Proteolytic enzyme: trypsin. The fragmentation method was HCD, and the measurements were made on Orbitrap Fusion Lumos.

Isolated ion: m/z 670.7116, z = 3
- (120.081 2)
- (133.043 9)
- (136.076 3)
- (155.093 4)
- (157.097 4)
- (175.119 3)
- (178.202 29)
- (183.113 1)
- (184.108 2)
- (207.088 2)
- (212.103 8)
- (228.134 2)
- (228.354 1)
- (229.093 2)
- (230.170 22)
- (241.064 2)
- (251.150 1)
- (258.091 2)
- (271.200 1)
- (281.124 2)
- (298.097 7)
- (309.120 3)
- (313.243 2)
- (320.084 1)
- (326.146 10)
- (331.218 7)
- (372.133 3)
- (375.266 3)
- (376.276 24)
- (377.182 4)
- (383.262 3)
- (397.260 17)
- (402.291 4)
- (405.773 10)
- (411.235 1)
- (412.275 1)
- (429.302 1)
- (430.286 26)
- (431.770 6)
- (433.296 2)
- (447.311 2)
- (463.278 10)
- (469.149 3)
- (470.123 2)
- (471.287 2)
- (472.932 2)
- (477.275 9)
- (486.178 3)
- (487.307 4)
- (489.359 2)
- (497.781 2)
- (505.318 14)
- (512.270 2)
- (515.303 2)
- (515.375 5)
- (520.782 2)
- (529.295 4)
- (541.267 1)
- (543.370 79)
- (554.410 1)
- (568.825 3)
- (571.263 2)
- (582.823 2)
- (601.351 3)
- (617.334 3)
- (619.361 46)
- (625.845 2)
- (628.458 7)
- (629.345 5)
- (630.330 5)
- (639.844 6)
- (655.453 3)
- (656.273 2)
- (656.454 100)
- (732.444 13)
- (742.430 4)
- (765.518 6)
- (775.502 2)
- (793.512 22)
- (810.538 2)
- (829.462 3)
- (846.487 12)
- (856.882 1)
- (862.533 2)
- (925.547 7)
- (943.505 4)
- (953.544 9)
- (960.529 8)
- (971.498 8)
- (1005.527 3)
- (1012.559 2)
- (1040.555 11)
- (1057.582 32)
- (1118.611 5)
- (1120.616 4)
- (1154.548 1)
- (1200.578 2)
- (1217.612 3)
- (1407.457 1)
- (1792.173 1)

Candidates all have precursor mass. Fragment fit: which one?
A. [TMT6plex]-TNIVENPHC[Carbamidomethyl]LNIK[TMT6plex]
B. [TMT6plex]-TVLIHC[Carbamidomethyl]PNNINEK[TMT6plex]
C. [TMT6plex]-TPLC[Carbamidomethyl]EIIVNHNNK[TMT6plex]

Answer B: [TMT6plex]-TVLIHC[Carbamidomethyl]PNNINEK[TMT6plex]. b and y ion matches: 3 for A, 19 for B and 3 for C.

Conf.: 0.99
Labelled peaks:
133.04,imm(C(cam))
184.11,int(PN-CO)
212.10,int(PN)
228.13,int(NI)
229.09,int(NN)
230.17,whole tag
251.15,int(IH)
258.09,int(C[Carbamidomethyl]P)
298.10,int(HC[Carbamidomethyl])
326.15,int(PNN)
331.22,b1
372.13,int(C[Carbamidomethyl]PN)
376.28,y1
397.26,b5++
402.29,a2
412.28,b2-H2O
430.29,b2
477.28,b6++
486.18,int(C[Carbamidomethyl]PNN)
487.31,y2-H2O
505.32,y2
515.38,a3
520.78,y7-NH3++
529.30,y7++
543.37,b3
582.82,b8++
601.35,y3-H2O
619.36,y3
628.46,a4
639.84,b9++
656.45,b4
732.44,y4
765.52,a5
775.50,b5-H2O
793.51,b5
829.46,y5-NH3
846.49,y5
925.55,a6
943.51,y6-NH3
953.54,b6
960.53,y6
1040.56,y7-NH3
1057.58,y7
1200.58,y8-NH3
1217.61,y8